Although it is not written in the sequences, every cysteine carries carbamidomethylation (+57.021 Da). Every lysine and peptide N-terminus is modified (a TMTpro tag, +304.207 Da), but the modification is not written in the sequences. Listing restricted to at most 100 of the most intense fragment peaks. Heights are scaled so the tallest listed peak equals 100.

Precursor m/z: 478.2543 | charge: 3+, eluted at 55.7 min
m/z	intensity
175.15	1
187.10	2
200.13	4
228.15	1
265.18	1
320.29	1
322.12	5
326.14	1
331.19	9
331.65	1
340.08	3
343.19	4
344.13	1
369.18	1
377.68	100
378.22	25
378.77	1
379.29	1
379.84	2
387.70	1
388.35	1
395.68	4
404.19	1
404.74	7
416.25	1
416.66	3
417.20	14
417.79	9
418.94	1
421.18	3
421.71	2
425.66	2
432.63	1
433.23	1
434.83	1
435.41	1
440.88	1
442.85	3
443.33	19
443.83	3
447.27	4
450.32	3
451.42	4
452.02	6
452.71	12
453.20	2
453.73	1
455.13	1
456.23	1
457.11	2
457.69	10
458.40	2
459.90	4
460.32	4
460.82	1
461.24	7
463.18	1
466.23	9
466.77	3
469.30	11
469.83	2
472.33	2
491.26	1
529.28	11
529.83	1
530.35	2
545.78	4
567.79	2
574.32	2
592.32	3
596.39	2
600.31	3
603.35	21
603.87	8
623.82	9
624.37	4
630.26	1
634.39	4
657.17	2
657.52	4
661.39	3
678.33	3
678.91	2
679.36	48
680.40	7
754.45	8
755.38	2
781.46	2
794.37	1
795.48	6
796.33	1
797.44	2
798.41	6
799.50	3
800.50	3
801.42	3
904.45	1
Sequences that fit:
#1 ADTSPGAWRPA 99%
Precursor error: -1.4 ppm
Explained intensity: 44%
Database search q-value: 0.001
Organism: Streptomyces formicae
Measured neutral mass: 1431.741 Da
Fragment matches: {"343.19": "y3", "600.31": "y5", "754.45": "y7", "377.68": "y7^2", "421.18": "y8^2", "592.32": "b3", "679.36": "b4", "417.20": "b6^2", "452.71": "b7^2", "623.82": "b9^2", "574.32": "b3-H2O", "661.39": "b4-H2O", "529.28": "y4 or y10^2", "680.40": "b4 isotope", "755.38": "y7 isotope"}

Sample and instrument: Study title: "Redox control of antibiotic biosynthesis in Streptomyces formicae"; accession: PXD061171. organism=Streptomyces formicae. Experimental condition: material: whole-cell biomass; medium: SFM agar; time: 5 days growth. enzyme=trypsin. Mass spectrometer Orbitrap Eclipse, fragmentation CID. MS2 resolution: low (0.5 m/z tolerance).